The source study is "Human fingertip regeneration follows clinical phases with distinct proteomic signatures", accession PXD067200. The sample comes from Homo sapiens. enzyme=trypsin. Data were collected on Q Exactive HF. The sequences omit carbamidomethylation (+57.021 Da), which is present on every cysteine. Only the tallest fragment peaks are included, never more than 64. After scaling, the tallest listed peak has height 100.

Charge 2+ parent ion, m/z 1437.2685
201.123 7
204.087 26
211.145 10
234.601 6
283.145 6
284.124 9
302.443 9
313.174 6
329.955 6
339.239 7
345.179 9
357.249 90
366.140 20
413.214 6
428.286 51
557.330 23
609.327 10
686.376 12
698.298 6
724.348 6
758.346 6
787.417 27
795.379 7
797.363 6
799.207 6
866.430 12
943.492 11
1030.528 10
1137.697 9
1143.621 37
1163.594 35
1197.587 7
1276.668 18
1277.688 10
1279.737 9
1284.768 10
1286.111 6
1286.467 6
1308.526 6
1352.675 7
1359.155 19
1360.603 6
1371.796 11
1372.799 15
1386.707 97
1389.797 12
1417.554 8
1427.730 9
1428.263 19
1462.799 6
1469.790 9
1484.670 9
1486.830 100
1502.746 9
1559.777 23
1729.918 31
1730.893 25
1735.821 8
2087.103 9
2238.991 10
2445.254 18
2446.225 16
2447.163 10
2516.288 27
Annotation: {"y14": 1386.71, "y3": 357.25, "y4": 428.29, "y11": 1143.62, "y7": 787.42, "b17": 1730.89, "y5": 557.33, "precursor-H2O++": 1428.26, "b24": 2446.23, "y6": 686.38, "y9": 943.49, "y10": 1030.53, "PL internal": 211.15, "b14-H2O": 1469.79, "b21": 2087.10, "LS internal": 201.12, "y3-H2O": 339.24}
Peptide: SVLGQLGITK(+43.01)VFSNGADLSGVTEEAPLK
P(correct): 35%
Close rivals: something else (confidence 65%)
Precursor neutral mass: 2872.522 Da